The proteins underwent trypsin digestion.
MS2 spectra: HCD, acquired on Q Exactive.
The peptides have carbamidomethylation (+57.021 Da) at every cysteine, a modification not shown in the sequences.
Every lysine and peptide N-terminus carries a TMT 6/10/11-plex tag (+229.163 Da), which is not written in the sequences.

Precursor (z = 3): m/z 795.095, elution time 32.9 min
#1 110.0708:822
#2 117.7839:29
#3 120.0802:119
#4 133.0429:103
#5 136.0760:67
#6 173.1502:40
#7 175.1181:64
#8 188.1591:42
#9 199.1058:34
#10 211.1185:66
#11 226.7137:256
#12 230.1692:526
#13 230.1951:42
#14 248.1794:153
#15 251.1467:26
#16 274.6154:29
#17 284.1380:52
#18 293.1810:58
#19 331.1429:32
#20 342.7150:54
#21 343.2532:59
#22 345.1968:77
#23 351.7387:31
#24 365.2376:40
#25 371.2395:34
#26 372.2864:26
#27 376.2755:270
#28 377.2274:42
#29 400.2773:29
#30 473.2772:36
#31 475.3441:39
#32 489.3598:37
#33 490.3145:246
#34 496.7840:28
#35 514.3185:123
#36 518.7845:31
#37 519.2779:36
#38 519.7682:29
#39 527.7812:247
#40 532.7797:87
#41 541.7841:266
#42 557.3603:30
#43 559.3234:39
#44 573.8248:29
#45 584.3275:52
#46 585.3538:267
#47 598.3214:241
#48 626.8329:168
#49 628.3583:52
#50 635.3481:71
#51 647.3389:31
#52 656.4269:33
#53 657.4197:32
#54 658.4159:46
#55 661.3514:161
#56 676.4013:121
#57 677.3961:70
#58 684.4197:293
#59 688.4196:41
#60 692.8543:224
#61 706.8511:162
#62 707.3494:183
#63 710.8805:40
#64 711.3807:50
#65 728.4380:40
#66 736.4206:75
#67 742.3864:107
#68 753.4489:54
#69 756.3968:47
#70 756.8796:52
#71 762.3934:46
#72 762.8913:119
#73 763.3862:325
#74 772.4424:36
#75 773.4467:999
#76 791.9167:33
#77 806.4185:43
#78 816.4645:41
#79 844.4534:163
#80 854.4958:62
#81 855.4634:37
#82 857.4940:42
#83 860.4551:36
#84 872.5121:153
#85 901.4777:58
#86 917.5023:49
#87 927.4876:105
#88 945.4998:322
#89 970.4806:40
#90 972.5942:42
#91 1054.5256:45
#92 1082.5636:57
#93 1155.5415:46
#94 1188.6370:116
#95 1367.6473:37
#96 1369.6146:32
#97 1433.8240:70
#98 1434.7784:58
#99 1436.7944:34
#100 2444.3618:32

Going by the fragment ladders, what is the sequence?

The precursor, m/z 795.095 with charge state 3+, has neutral mass 2382.263 Da.

Reading from the C-terminal end, the y series starts at water plus a proton (19.018):
y1 376.2755: +357.2577 = K(+229.16)
y2 490.3145: +114.0390 = N
y3 676.4013: +186.0868 = W
y4 773.4467: +97.0454 = P
y5 872.5121: +99.0654 = V
y ion 1188.6370: +316.1249 = maybe C(+57.02) + R; order not shown
Subtract the last y ion from the whole peptide (MH+): 1194.63 = residues not identified by this step

b series (read from the N-terminus; start 1.007, a proton):
b2 400.2773: +399.2700 = maybe A + V, or G + L/I, after taking off the terminal +229.16; order not shown
b3 514.3185: +114.0412 = N
b4 585.3538: +71.0353 = A
b5 684.4197: +99.0659 = V
b6 844.4534: +160.0337 = C(+57.02)
b7 945.4998: +101.0464 = T
b8 1082.5636: +137.0638 = H

Between the cleavages of b 1082.5636 and y 1188.6370, by the precursor mass: 113.08 = L/I

Combined: [399.2700 Da]NAVCTHL[316.1249 Da]VPWNK. These steps give only the mass of each gap. Any L could be I.

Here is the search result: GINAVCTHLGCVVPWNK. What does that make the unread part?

(tmt)-GI weighs 399.268, for the gap of 399.2700.
GC(cam)V weighs 316.121, for the gap of 316.1249.
Peptide mass: 2382.271 Da (calculated).

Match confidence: 99%
Assignments: y1 at 376.2755, y2 at 490.3145, y3 at 676.4013, y4 at 773.4467, y5 at 872.5121, y8 at 1188.6370, b2 at 400.2773, b3 at 514.3185, b4 at 585.3538, b5 at 684.4197, b6 at 844.4534, b7 at 945.4998, b8 at 1082.5636, b8^2 at 541.7841, b9^2 at 598.3214, b10^2 at 626.8329, b11^2 at 706.8511, b12^2 at 756.3968, y10-NH3^2 at 711.3807, b7-H2O at 927.4876, b8-H2O^2 at 532.7797, a2 at 372.2864, a4 at 557.3603, a5 at 656.4269, a6 at 816.4645, a7 at 917.5023, int HL at 251.1467, int PW at 284.1380, int AVC at 331.1429, imm H at 110.0708, imm C(cam) at 133.0429, intact tag at 230.1692, y3 isotope at 677.3961, b11^2 isotope at 707.3494